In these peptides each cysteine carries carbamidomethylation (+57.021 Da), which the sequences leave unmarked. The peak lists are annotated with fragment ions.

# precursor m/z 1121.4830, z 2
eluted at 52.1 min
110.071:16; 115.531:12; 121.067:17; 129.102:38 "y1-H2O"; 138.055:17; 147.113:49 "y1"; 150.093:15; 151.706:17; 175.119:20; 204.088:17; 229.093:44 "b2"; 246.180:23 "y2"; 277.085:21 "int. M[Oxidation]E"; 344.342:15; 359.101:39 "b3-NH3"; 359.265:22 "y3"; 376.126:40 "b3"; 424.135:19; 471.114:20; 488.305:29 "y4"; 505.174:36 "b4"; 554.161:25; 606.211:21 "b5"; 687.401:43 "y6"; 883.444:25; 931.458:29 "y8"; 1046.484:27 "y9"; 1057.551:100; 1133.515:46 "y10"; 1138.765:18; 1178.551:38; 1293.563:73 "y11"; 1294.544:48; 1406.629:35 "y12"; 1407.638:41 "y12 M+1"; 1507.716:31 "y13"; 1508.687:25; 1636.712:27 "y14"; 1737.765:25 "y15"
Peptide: NNM[Oxidation]ETETLCSDEDAQELVK (high)
Modified residues: oxidation on M3
Formula: C88H144N24O40S2
Theoretical neutral mass: 2240.9413 Da
Error: +4.5 ppm
Share of listed intensity explained: 62%
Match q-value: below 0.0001
From protein: Rap guanine nucleotide exchange factor 6 (RAPGEF6, Q8TEU7)
Residues: 832-850
Taxon: Homo sapiens
Observed mass: 2240.951 Da
Order not fixed by the main ion series: E12-D13, A14-Q15

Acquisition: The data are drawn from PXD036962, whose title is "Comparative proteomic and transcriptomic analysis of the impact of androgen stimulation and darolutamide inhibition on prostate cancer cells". The sample was sourced from Homo sapiens. Sample conditions: strain: VCaP; material: prostate cancer cell line. The digesting enzyme was trypsin. Instrument: Q Exactive Plus; fragmentation: HCD.